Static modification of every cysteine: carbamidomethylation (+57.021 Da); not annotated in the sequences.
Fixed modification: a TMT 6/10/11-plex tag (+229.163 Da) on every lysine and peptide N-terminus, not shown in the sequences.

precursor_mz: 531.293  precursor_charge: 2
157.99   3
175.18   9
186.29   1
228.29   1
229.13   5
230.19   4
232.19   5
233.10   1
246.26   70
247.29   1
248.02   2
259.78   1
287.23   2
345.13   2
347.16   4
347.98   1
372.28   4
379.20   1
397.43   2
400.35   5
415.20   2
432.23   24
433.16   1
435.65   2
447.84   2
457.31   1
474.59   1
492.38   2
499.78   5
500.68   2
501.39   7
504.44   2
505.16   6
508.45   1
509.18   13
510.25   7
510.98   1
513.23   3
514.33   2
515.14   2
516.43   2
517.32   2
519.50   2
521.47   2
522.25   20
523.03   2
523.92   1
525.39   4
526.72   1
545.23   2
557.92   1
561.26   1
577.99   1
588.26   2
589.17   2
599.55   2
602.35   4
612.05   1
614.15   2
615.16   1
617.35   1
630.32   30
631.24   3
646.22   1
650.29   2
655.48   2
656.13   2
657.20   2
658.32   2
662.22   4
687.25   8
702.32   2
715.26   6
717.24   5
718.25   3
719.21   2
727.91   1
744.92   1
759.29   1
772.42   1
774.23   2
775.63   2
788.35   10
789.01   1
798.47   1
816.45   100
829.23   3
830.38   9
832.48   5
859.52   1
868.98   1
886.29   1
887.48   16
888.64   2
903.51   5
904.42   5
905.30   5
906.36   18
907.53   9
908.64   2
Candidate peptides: {"GLTEGEAR": "99%"}
PTMs: only the fixed ones; Chemical formula: C41[13C]4H77N12[15N]O16; Calculated mass: 1060.5716 Da; Intensity explained: 60%; Bonds covered: 7 of 7; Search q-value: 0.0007; Organism: Paratrimastix pyriformis
Interpreted peaks: 175.18 (y1+), 246.26 (y2+), 432.23 (y4+), 662.22 (y6+), 287.23 (b1+), 400.35 (b2+), 501.39 (b3+), 630.32 (b4+), 687.25 (b5+), 816.45 (b6+), 887.48 (b7+), 229.13 (y2-NH3+), 415.20 (y4-NH3+), 372.28 (a2+), 602.35 (a4+), 788.35 (a6+), 522.25 (p-H2O++), 433.16 (y4+ M+1), 631.24 (b4+ M+1), 888.64 (b7+ M+1)

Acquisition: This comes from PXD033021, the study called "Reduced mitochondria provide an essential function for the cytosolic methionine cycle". The biological material was derived from Paratrimastix pyriformis. Recorded for this sample: material: cells; tmt channels: differential centrifugation subcellular fractions (LOPIT). Protein cleavage by trypsin. Instrument and fragmentation method: Orbitrap Fusion, CID. Fragment m/z values are accurate only to about 0.5.